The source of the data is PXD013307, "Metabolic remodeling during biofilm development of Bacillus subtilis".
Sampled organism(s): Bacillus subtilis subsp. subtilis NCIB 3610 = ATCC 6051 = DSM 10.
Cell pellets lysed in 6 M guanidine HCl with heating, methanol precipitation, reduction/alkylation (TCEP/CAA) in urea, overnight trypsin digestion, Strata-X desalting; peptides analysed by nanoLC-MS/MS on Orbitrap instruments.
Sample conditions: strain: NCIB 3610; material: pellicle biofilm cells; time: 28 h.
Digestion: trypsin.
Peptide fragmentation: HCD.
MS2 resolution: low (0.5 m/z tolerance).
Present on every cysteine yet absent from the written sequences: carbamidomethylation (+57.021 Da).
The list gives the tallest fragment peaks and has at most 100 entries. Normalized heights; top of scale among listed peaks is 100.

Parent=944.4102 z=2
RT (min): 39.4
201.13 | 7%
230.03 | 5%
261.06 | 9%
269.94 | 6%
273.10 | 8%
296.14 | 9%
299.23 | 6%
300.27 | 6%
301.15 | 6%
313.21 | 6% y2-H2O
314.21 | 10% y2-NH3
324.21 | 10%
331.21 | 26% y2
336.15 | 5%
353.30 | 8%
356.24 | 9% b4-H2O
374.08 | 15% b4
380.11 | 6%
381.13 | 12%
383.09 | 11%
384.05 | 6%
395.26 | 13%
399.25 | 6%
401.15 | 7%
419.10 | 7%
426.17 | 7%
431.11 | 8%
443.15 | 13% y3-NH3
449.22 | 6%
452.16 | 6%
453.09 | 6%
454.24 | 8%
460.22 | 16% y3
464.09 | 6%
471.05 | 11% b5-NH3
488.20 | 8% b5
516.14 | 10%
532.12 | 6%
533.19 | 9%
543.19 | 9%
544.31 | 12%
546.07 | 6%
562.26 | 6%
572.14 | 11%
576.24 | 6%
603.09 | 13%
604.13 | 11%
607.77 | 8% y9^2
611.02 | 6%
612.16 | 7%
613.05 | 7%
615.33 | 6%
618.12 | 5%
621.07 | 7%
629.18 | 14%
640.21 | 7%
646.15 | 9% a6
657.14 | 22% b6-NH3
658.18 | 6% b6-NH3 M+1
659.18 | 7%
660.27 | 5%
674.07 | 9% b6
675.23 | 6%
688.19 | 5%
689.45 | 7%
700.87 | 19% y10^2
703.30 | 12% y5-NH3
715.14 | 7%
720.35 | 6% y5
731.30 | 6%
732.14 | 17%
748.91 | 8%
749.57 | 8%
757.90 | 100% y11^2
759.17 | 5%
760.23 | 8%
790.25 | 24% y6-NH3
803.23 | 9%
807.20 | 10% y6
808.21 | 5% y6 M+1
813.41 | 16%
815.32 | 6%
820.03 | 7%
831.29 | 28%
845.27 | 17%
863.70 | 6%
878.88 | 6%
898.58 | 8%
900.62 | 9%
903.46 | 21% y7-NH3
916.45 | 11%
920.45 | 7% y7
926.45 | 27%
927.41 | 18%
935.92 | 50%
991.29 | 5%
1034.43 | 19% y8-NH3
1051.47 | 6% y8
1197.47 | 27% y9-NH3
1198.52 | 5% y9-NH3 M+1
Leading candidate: SGNDNWYMLSMEERR (confidence 99%)
Formula: C78H118N24O27S2; Theoretical neutral mass: 1886.8040 Da; Error: +1.0 ppm; Matched intensity: 39%; Cleavages seen: 9 of 14; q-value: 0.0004; From protein: Coproheme decarboxylase (chdC, P39645); Location: 157-171; Observed mass: 1886.806 Da